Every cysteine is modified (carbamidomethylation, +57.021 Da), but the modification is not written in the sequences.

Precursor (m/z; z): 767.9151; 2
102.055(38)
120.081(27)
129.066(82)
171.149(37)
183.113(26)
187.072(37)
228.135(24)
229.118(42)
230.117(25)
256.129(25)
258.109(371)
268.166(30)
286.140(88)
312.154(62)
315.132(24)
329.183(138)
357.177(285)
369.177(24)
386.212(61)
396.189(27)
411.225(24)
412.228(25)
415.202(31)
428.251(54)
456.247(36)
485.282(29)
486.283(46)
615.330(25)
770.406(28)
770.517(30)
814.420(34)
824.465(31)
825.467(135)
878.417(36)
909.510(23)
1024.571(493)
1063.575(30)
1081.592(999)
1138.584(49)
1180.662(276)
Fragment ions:
y4 386.21
y5 +V 485.28
y8 +PLE 824.47
b2 +AG 129.07
b3 +E 258.11
b4 +V 357.18
b5 +V 456.25
a3 230.12
a4 329.18
a5 428.25
internal GPT 256.13
internal GEV 286.14
imm(E) 102.06
Best hit: AGEVVGPTPLEVGGPR (confidence 0.90)
Modified residues: none | Share of listed intensity explained: 32% | Backbone bonds with an ion: 7 of 15 | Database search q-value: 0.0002 | From protein: Flagellar attachment zone protein 1 conserved domain-containing protein (1F7.250, Q586D0) | Species: Trypanosoma brucei | Measured neutral mass: 1533.816 Da | Stretches of unproven order: A1-G2, G6-T8, P9-E11, G13-R16

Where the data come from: The sample was obtained from Trypanosoma brucei. Experimental condition: material: cells; time: bloodstream form. Enzymatic digestion was performed using trypsin. Data acquired on Q Exactive. Fragment m/z values are singly charged equivalents where a charge could be assigned, and as recorded otherwise.